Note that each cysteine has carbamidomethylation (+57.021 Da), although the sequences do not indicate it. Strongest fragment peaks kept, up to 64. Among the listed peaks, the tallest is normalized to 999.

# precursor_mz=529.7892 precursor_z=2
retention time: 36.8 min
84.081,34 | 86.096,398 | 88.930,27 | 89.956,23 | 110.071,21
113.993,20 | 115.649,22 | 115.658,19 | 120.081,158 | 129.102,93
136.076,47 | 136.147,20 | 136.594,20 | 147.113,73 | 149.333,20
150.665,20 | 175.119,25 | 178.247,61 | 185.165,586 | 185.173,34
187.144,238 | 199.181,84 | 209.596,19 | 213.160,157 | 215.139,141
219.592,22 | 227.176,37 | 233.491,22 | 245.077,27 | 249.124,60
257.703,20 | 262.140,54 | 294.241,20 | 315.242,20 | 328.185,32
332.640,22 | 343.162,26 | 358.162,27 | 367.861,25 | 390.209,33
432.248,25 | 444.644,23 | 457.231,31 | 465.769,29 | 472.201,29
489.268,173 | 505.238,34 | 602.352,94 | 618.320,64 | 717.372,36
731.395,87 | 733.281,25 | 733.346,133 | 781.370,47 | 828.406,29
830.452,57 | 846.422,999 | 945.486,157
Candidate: LVDELGGLDK
Confidence in the match: very high, 99%
PTMs: none
Molecular formula: C46H79N11O17
Precursor error: -1.6 ppm
Intensity explained: 64%
Cleavages seen: 8 of 9
Ions assigned: y1 147.113; y2 262.140; y4 432.248; y5 489.268; y6 602.352; y7 731.395; y8 846.422; y9 945.486; b2 213.160; b3 328.185; b4 457.231; y1-H2O 129.102; y8-H2O 828.406; a2 185.165; int. DE 245.077; int. GGLD 343.162; int. DEL 358.162; immonium K-NH3 84.081; immonium L/I 86.096
Probably co-isolated: TLLDIDNTR (2+), giving y1 175.119; b2 215.139; y3 390.209; y4 505.238; y5 618.320; y6 733.346

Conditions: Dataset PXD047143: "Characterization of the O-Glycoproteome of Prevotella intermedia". The sample originates from Prevotella intermedia ATCC 25611 = DSM 20706. Conditions of this sample: strain: ATCC 25611. Proteolytic enzyme: trypsin. The measurements were made on Orbitrap Fusion Lumos.